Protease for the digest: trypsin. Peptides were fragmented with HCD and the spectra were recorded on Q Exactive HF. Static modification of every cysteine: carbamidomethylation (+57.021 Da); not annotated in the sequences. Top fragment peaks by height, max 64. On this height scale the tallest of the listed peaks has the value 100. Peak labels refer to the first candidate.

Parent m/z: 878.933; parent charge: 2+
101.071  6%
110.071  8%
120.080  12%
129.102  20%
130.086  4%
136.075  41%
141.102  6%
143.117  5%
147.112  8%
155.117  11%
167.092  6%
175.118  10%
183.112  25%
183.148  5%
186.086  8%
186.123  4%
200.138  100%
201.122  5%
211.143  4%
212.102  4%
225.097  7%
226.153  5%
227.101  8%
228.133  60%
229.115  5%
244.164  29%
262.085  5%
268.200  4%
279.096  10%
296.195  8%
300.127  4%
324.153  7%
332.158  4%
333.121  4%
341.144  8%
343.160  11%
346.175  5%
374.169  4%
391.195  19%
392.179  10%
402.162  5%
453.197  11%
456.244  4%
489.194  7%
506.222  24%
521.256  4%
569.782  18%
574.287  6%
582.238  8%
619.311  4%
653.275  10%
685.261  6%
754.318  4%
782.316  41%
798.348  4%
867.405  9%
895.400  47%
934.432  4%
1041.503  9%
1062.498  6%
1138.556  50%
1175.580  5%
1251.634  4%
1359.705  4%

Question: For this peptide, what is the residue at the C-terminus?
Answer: K, that is, lysine.

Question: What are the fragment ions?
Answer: {"y1": 147.112, "y2": 244.164, "y9": 1041.503, "y9^2": 521.256, "y10": 1138.556, "y10^2": 569.782, "y11": 1251.634, "b2": 228.133, "b3": 391.195, "b4": 506.222, "b5": 619.311, "y1-H2O": 129.102, "y1-NH3": 130.086, "y2-H2O": 226.153, "b3-NH3": 374.169, "b4-NH3": 489.194, "a2": 200.138, "internal LP-CO": 183.148, "internal DL-CO": 201.122, "internal LP": 211.143, "internal PE": 227.101, "internal DL": 229.115, "internal YD": 279.096, "internal PPE": 324.153, "internal LYD": 392.179, "internal PPEE": 453.197, "internal PPEEE": 582.238, "internal PPEEEA": 653.275, "internal PEEEAE": 685.261, "immonium Y": 136.075}

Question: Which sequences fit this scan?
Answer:
1. NLYDLPPEEEAEIPK (confidence 99%)

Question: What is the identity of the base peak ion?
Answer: Identity of m/z 200.138: a2 - the first 2 residues (NL), charge 1+, minus CO.

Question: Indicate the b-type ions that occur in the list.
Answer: b2, b3, b4 and b5.

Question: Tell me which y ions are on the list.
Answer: y1, y2, y9, y10 and y11.

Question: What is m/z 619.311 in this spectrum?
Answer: m/z 619.311 represents b5, namely the first 5 residues (NLYDL), charge 1+.